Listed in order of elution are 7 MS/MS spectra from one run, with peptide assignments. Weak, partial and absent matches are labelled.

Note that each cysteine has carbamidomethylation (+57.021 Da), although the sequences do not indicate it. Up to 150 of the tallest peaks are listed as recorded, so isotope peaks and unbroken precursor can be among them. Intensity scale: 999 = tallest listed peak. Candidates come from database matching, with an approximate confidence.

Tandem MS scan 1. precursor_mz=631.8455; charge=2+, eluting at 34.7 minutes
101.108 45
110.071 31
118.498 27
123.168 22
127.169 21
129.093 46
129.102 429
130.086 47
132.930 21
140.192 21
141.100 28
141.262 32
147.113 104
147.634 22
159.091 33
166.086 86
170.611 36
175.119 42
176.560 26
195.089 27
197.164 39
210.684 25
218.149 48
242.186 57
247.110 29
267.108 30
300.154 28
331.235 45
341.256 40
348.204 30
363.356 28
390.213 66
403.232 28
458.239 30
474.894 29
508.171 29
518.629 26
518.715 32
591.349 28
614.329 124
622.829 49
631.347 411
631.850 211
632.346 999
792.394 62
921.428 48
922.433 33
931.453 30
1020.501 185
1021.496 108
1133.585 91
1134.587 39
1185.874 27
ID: KLVETCAEIAK picked at isotope +1
ID confidence: near certain, 99%
Order not fixed by the main ion series: T5-E8
Assigned peaks: 101.108 a1, 129.102 y1-H2O, 130.086 y1-NH3, 147.113 y1, 218.149 y2, 242.186 b2, 331.235 y3, 341.256 b3, 622.829 precursor-NH3 2+, 631.347 precursor 2+, 631.850 precursor 2+ M+1, 792.394 y7, 921.428 y8, 922.433 y8 M+1, 931.453 b8, 1020.501 y9, 1021.496 y9 M+1, 1133.585 y10, 1134.587 y10 M+1

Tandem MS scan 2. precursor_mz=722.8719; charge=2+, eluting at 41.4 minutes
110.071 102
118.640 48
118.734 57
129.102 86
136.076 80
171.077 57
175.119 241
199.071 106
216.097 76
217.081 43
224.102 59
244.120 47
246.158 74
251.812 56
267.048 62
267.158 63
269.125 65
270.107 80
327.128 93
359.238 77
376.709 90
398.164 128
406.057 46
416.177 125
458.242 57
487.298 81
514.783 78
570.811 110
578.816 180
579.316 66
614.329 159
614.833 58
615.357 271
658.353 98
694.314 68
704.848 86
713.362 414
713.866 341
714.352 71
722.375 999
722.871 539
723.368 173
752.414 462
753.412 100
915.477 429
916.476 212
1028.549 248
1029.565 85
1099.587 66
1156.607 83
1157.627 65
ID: ESAGALYHQQLAR picked at isotope +1
ID confidence: near certain, 99%
From protein: Vacuolar protein-sorting-associated protein 36 (AXG93_1860s1380, A0A176VEF5); Order not fixed by the main ion series: E1-S2
Assigned peaks: 110.071 immonium H, 136.076 immonium Y, 175.119 y1, 199.071 b2-H2O, 216.097 int. SAG, 217.081 b2, 246.158 y2, 270.107 b3-H2O, 327.128 b4-H2O, 359.238 y3, 376.709 y6 2+, 398.164 b5-H2O, 416.177 b5, 458.242 y7 2+, 487.298 y4, 514.783 y8 2+, 578.816 y10 2+, 579.316 y10 2+ M+1, 614.329 y11 2+, 614.833 y11 2+ M+1, 615.357 y5, 713.362 precursor-H2O 2+, 713.866 precursor-H2O 2+ M+1, 752.414 y6, 753.412 y6 M+1, 915.477 y7, 916.476 y7 M+1, 1028.549 y8, 1099.587 y9, 1156.607 y10

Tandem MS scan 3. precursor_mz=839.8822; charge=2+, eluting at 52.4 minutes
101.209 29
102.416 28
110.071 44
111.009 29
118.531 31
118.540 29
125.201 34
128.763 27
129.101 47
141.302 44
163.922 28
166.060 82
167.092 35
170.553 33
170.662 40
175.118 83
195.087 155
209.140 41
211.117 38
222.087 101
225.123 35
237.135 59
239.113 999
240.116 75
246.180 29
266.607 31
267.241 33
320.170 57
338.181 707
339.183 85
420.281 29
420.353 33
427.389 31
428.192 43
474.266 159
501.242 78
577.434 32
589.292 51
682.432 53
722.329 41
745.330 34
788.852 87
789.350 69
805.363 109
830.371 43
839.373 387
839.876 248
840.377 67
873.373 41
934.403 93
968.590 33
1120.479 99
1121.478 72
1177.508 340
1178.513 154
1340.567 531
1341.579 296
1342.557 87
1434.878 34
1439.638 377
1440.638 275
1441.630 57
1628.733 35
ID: THVYGWESEDAVER picked at isotope +1
ID confidence: near certain, 99%
Order not fixed by the main ion series: S8-E9, A11-E13
Assigned peaks: 110.071 immonium H, 175.118 y1, 209.140 int. HV-CO, 211.117 a2, 237.135 int. HV, 239.113 b2, 240.116 b2 M+1, 320.170 b3-H2O, 338.181 b3, 339.183 b3 M+1, 428.192 b7-H2O 2+, 474.266 y4, 501.242 b4, 589.292 y5, 788.852 y13 2+, 789.350 y13 2+ M+1, 805.363 y7, 830.371 precursor-H2O 2+, 839.373 precursor 2+, 839.876 precursor 2+ M+1, 840.377 precursor 2+ M+2, 934.403 y8, 1120.479 y9, 1121.478 y9 M+1, 1177.508 y10, 1178.513 y10 M+1, 1340.567 y11, 1341.579 y11 M+1, 1439.638 y12, 1440.638 y12 M+1, 1441.630 y12 M+2

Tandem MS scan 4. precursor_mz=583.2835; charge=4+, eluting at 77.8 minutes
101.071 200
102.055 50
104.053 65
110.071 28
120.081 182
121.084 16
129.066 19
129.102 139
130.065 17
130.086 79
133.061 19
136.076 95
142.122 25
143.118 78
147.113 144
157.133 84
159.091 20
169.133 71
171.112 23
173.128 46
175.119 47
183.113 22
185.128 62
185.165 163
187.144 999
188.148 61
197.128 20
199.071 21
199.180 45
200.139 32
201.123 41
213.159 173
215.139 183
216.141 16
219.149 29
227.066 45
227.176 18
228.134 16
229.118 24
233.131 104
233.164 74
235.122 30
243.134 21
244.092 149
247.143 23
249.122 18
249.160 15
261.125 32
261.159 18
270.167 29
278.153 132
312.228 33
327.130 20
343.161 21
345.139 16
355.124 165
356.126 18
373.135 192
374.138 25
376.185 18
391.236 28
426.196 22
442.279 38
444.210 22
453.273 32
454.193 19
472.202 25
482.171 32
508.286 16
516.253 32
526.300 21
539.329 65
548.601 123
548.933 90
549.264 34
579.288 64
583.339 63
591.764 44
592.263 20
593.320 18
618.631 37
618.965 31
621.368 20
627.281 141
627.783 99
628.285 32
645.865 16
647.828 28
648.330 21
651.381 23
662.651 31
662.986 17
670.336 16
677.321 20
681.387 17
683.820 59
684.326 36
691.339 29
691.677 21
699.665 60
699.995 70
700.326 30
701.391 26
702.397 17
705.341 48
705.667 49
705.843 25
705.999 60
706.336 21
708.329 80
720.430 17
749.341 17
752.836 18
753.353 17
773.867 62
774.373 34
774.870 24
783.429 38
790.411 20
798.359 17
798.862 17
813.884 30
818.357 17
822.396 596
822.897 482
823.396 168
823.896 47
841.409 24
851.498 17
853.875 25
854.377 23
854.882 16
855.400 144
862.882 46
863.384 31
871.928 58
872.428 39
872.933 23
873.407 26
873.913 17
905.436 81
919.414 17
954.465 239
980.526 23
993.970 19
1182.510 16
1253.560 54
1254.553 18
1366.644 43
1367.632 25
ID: TLEDQVPHDTDRDTIMAIMK picked at isotope +1
ID confidence: very likely, 90%
Other candidates: TLEDQ(deam)VPHDTDRDTIMAIMK (long shot, 10%)
The extra dalton could be deamidation or an isotope peak.
From protein: Protein kinase domain-containing protein (Mp_4g16690, A0AAF6BAL1); Order not fixed by the main ion series: T1-L2, D4-Q5, T10-A17
Assigned peaks, taking the likeliest candidate: 101.071 immonium Q, 102.055 immonium E, 104.053 immonium M, 110.071 immonium H, 129.102 y1-H2O, 130.086 y1-NH3, 147.113 y1, 187.144 a2, 188.148 a2 M+1, 197.128 b2-H2O, 215.139 b2, 216.141 b2 M+1, 261.125 y2-NH3, 278.153 y2, 343.161 int. DQV, 355.124 int. EDQ-H2O, 356.126 int. EDQ-H2O M+1, 373.135 int. EDQ, 374.138 int. EDQ M+1, 391.236 y3, 472.202 int. EDQV, 516.253 y13 3+, 548.601 y14 3+, 548.933 y14 3+ M+1, 549.264 y14 3+ M+2, 647.828 y11 2+, 648.330 y11 2+ M+1, 662.651 y17 3+, 662.986 y17 3+ M+1, 705.341 y12 2+, 705.843 y12 2+ M+1, 752.836 b13-H2O 2+, 773.867 y13 2+, 774.373 y13 2+ M+1, 774.870 y13 2+ M+2, 813.884 y14-NH3 2+, 822.396 y14 2+, 822.897 y14 2+ M+1, 823.396 y14 2+ M+2, 823.896 y14 2+ M+3, 871.928 y15 2+, 872.428 y15 2+ M+1, 872.933 y15 2+ M+2

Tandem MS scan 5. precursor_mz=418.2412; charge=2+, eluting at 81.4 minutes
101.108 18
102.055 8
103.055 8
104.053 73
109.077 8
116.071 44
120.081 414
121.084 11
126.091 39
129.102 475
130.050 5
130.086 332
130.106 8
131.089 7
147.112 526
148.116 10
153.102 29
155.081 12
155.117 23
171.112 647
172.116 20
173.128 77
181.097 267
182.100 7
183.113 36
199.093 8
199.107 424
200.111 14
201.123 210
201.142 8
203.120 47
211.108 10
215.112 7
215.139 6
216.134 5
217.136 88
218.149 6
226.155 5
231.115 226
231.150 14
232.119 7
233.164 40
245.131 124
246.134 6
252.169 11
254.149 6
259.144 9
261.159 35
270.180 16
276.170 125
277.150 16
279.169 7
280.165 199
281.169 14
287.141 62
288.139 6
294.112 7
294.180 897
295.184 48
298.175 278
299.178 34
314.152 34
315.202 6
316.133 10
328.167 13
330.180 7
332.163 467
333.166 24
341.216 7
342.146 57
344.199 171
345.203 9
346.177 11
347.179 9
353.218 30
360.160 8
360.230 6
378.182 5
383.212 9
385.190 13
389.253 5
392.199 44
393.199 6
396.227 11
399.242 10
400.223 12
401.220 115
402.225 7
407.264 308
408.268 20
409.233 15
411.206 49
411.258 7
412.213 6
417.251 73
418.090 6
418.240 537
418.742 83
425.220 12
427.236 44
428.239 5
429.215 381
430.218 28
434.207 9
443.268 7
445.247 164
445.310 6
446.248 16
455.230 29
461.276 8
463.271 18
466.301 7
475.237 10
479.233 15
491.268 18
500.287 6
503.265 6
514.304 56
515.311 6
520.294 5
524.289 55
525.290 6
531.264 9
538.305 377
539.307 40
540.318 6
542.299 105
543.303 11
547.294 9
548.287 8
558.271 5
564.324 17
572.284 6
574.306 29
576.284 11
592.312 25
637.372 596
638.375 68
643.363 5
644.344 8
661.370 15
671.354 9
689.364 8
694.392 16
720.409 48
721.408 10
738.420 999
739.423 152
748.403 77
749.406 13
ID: PTVMIFK
ID confidence: near certain, 99%
Precursor mass error: +0.6 ppm; Order not fixed by the main ion series: none
Assigned peaks: 101.108 immonium K, 104.053 immonium M, 120.081 immonium F, 121.084 immonium F M+1, 129.102 y1-H2O, 130.086 y1-NH3, 130.106 y1-H2O M+1, 131.089 y1-NH3 M+1, 147.112 y1, 148.116 y1 M+1, 171.112 a2, 172.116 a2 M+1, 173.128 int. TV-CO, 181.097 b2-H2O, 182.100 b2-H2O M+1, 183.113 int. TV-H2O, 199.107 b2, 200.111 b2 M+1, 201.123 int. TV, 203.120 int. VM-CO, 217.136 int. MI-CO, 231.115 int. VM, 232.119 int. VM M+1, 233.164 int. IF-CO, 245.131 int. MI, 246.134 int. MI M+1, 261.159 int. IF, 270.180 a3, 276.170 y2-H2O, 280.165 b3-H2O, 281.169 b3-H2O M+1, 294.180 y2, 295.184 y2 M+1, 298.175 b3, 299.178 b3 M+1, 314.152 int. TVM-H2O, 332.163 int. TVM, 333.166 int. TVM M+1, 344.199 int. VMI, 345.203 int. VMI M+1, 389.253 y3-H2O, 392.199 int. MIF, 393.199 int. MIF M+1, 401.220 a4, 402.225 a4 M+1, 407.264 y3, 408.268 y3 M+1, 409.233 precursor-H2O 2+, 411.206 b4-H2O, 412.213 b4-H2O M+1, 418.240 precursor 2+, 418.742 precursor 2+ M+1, 429.215 b4, 430.218 b4 M+1, 445.247 int. TVMI, 446.248 int. TVMI M+1, 491.268 int. VMIF, 514.304 a5, 515.311 a5 M+1, 520.294 y4-H2O, 524.289 b5-H2O, 525.290 b5-H2O M+1, 538.305 y4, 539.307 y4 M+1, 542.299 b5, 543.303 b5 M+1, 637.372 y5, 638.375 y5 M+1, 661.370 a6, 671.354 b6-H2O, 689.364 b6, 720.409 y6-H2O, 721.408 y6-H2O M+1, 738.420 y6, 739.423 y6 M+1

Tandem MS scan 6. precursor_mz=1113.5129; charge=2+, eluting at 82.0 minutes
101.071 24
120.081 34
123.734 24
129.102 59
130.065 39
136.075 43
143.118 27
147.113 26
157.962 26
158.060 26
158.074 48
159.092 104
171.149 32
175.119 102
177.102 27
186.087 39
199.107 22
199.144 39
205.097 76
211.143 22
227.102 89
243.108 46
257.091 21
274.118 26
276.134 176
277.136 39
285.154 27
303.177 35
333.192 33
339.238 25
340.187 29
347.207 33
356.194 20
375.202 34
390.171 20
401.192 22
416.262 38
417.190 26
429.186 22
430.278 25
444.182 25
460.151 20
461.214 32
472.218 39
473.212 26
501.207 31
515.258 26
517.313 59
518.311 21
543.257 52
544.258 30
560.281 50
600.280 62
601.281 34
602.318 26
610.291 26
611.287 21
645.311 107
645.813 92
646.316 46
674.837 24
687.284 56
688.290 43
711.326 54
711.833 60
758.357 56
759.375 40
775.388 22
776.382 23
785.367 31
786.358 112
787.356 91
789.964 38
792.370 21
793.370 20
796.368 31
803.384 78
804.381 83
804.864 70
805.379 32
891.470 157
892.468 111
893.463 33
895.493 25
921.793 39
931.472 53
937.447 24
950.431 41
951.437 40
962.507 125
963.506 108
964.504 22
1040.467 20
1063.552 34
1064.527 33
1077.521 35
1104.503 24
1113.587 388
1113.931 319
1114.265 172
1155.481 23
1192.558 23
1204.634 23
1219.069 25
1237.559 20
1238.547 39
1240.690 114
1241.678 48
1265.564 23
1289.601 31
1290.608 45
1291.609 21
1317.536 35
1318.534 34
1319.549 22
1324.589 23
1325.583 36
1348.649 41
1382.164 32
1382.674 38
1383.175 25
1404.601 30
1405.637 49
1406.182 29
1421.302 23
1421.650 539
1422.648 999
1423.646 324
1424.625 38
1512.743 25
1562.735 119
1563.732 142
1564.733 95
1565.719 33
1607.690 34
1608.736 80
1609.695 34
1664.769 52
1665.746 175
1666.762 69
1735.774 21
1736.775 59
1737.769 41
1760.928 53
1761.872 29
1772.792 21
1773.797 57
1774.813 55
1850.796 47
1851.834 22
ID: GFAVNAGWPSCDAPNYTLQR picked at isotope +2
ID confidence: likely, 75%
Other candidates: GFAVN(deam)AGWPSCDAPNYTLQR picked at isotope +1 (long shot, 10%)
The extra dalton could be deamidation or an isotope peak.
Assigned peaks, taking the likeliest candidate: 101.071 immonium Q, 120.081 immonium F, 136.075 immonium Y, 159.092 immonium W, 175.119 y1, 177.102 a2, 205.097 b2, 243.108 int. NAG, 276.134 b3, 277.136 b3 M+1, 285.154 int. AVN, 303.177 y2, 347.207 a4, 356.194 int. AVNA, 375.202 b4, 416.262 y3, 429.186 int. NAGW, 460.151 int. PSCD, 472.218 b5-NH3, 517.313 y4, 543.257 b6-NH3, 544.258 b6-NH3 M+1, 560.281 b6, 600.280 b7-NH3, 601.281 b7-NH3 M+1, 711.326 y12 2+, 711.833 y12 2+ M+1, 775.388 a8, 785.367 b8-H2O, 786.358 b8-NH3, 787.356 b8-NH3 M+1, 803.384 b8, 804.381 b8 M+1, 805.379 b8 M+2, 891.470 y7, 892.468 y7 M+1, 962.507 y8, 963.506 y8 M+1, 964.504 y8 M+2, 1077.521 y9, 1237.559 y10, 1324.589 y11, 1325.583 y11 M+1, 1421.650 y12, 1422.648 y12 M+1, 1423.646 y12 M+2, 1664.769 y14, 1735.774 y15, 1736.775 y15 M+1, 1737.769 y15 M+2

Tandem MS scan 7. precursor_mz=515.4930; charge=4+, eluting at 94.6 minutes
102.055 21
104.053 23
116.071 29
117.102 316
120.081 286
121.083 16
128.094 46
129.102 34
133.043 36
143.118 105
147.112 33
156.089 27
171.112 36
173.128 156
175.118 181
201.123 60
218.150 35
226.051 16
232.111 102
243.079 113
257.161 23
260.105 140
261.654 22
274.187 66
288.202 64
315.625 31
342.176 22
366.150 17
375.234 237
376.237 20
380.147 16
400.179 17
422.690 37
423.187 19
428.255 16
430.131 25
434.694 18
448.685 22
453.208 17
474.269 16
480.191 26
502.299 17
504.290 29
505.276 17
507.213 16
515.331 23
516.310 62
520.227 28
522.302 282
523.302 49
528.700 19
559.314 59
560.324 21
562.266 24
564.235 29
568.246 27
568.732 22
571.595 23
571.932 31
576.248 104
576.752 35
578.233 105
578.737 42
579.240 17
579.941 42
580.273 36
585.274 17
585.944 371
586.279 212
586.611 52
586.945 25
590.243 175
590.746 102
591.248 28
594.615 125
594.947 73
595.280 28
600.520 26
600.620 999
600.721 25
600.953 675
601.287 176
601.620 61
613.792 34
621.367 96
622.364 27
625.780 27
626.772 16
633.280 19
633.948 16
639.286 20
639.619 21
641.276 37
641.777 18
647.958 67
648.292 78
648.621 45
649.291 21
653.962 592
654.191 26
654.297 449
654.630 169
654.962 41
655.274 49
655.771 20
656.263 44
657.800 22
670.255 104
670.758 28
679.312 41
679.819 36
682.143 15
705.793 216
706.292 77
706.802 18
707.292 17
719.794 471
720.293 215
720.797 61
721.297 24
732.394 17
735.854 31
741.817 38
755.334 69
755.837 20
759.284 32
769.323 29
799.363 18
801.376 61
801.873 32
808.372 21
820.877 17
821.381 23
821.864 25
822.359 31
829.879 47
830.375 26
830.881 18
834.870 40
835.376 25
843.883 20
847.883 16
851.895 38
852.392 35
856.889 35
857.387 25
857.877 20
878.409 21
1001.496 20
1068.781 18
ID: VCPTMLMGLNPGEVFTVR + a calcium ion in place of two protons (+37.947 Da) (site open)
ID confidence: very likely, 90%
From protein: carbonic anhydrase (AXG93_1865s1160, A0A176WG83)
Assigned peaks: 104.053 immonium M, 120.081 immonium F, 121.083 immonium F M+1, 133.043 immonium C(cam), 175.118 y1, 232.111 a2, 257.161 y2-NH3, 260.105 b2, 261.654 y4 2+, 274.187 y2, 375.234 y3, 376.237 y3 M+1, 504.290 y4-H2O, 505.276 y4-NH3, 520.227 y9-NH3 2+, 522.302 y4, 523.302 y4 M+1, 585.274 y10 2+, 613.792 y11 2+, 621.367 y5, 679.312 y12 2+, 679.819 y12 2+ M+1, 735.854 y13 2+, 801.376 y14 2+, 801.873 y14 2+ M+1, 851.895 y15 2+, 852.392 y15 2+ M+1

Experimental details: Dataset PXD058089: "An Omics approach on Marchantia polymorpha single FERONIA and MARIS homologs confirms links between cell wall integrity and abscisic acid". The sample originates from Marchantia polymorpha. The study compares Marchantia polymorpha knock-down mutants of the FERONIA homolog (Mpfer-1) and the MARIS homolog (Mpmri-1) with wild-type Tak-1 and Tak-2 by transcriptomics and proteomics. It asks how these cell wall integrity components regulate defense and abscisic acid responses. Experimental condition: run type: fraction series; material: thallus with rhizoids; pooled conditions: Tak-1, Tak-2, Mpfer-1, Mpmri-1; extract: strong cation exchange fractionation; fraction: SCX fraction 8. Digested with trypsin. Measured on Q Exactive Plus (HCD).